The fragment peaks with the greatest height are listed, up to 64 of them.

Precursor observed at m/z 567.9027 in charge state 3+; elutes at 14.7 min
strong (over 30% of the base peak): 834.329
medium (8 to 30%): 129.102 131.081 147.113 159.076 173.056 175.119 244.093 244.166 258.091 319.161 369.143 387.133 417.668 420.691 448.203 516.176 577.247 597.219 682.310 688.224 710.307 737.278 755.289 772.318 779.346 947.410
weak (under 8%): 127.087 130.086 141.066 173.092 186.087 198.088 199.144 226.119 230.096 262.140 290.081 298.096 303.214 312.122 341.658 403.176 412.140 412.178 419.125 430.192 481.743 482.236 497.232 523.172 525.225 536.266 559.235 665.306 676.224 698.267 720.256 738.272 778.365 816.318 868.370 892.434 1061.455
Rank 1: GTGQC(+57.02)HNIPC(+57.02)EEGDK (0.99)
Formula: C66H104N22O27S2
Calculated mass: 1700.6883 Da
Mass error: -1.2 ppm
Intensity explained: 70%
Precursor neutral mass: 1700.686 Da
Matched peaks: y1 at 147.113 | y2 at 262.140 | y3 at 319.161 | y4 at 448.203 | y5 at 577.247 | y6 at 737.278 | y6 2+ at 369.143 | y7 at 834.329 | y7 2+ at 417.668 | y8 at 947.410 | y9 at 1061.455 | y13 2+ at 772.318 | b2 at 159.076 | b7 at 755.289 | b8 at 868.370 | y1-H2O at 129.102 | y1-NH3 at 130.086 | y4-H2O at 430.192 | y5-H2O at 559.235 | y6-NH3 at 720.256 | y7-H2O at 816.318 | b2-H2O at 141.066 | b3-H2O at 198.088 | b6-H2O 2+ at 312.122 | a2 at 131.081 | int GD at 173.056 | int GQ at 186.087 | int PC(+57.02)-CO at 230.096 | int PC(+57.02) at 258.091 | int C(+57.02)E at 290.081 | int C(+57.02)H at 298.096 | int PC(+57.02)E at 387.133 | int C(+57.02)HN at 412.140 | int C(+57.02)EE at 419.125 | int PC(+57.02)EE at 516.176 | int C(+57.02)HNI at 525.225 | int PC(+57.02)EEGD at 688.224

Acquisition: Sample origin: Homo sapiens. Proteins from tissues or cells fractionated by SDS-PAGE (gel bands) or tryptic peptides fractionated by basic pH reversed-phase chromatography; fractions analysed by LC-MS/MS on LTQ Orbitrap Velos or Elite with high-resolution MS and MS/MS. Fragmentation was carried out by HCD.